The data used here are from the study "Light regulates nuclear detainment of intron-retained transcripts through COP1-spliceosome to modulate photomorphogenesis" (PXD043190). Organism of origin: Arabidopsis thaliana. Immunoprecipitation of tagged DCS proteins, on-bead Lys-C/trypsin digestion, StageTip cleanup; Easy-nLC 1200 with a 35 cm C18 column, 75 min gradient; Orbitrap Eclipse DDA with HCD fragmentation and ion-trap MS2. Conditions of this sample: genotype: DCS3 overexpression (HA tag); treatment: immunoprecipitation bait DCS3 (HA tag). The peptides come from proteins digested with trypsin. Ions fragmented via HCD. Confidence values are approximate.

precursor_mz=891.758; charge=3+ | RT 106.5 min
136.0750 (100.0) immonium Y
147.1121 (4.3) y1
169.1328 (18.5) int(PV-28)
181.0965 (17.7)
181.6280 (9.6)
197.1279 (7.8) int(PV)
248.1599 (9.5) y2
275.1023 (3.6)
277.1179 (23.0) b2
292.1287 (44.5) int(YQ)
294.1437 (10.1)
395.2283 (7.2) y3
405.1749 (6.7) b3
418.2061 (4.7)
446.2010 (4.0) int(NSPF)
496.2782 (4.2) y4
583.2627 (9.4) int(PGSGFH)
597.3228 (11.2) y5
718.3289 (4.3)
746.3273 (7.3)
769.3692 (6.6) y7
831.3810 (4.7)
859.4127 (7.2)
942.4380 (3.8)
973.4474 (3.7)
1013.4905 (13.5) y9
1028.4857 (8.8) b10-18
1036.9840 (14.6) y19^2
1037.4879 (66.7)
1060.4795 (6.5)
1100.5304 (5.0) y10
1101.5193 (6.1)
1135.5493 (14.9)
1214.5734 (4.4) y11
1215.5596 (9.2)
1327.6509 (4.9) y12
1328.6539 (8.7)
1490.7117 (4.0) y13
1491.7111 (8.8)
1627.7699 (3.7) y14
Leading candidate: [+42.0106]-AYQPVPGSGFHYLNSPFGDTTFTK
Confidence in the match: near certain, 99%
Modified residues: acetylation on the N-terminus; Monoisotopic mass: 2672.2547 Da; Explained intensity: 62%; Backbone bonds with an ion: 15 of 23; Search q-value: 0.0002; Observed mass: 2672.252 Da